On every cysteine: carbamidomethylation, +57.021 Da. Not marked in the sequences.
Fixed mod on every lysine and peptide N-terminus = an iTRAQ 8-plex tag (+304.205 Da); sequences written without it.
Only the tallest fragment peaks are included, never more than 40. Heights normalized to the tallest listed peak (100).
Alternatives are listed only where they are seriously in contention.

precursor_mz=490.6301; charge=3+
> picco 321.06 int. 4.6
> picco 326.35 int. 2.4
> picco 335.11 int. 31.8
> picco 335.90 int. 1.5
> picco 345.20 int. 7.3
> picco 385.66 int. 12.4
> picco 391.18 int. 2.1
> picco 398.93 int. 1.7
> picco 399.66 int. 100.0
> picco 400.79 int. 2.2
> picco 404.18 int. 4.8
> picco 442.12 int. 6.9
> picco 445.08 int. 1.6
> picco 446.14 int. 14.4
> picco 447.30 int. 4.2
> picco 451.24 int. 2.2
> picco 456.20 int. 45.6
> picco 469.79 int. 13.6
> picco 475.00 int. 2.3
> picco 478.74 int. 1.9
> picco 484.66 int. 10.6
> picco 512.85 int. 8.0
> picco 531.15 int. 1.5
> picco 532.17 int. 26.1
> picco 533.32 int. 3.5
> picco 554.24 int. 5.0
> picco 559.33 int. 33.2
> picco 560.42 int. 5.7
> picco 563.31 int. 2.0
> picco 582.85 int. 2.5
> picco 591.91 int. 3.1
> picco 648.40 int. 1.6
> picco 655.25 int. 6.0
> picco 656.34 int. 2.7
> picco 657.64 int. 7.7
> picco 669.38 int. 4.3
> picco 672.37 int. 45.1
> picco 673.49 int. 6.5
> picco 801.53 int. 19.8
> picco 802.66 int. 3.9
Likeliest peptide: VQHEIITGLR (99%)
Chemical formula: C58[13C]7H112N19[15N]O18; Theoretical neutral mass: 1468.8669 Da; Explained intensity: 84%; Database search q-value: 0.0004; Protein match: Rho GDP-dissociation inhibitor (RDI1, Q12434); Position in protein: 116-125; Protein's organism: Saccharomyces cerevisiae
Peaks accounted for: 335.11 b3(2+); 345.20 y3; 399.66 b4(2+); 404.18 b1; 446.14 y4; 456.20 b5(2+); 469.79 y8(2+); 484.66 prec-H2O(3+); 512.85 b6(2+); 532.17 b2; 533.32 b2 M+1; 559.33 y5; 560.42 y5 M+1; 591.91 b8(2+); 669.38 b3; 672.37 y6; 673.49 y6 M+1; 801.53 y7; 802.66 y7 M+1

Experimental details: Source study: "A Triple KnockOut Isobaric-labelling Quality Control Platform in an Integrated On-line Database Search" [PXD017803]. This one is from Saccharomyces cerevisiae. Peptides were generated by digestion with trypsin. Precursor fragmentation: CID. Fragment masses are of low resolution, good to about 0.5 m/z.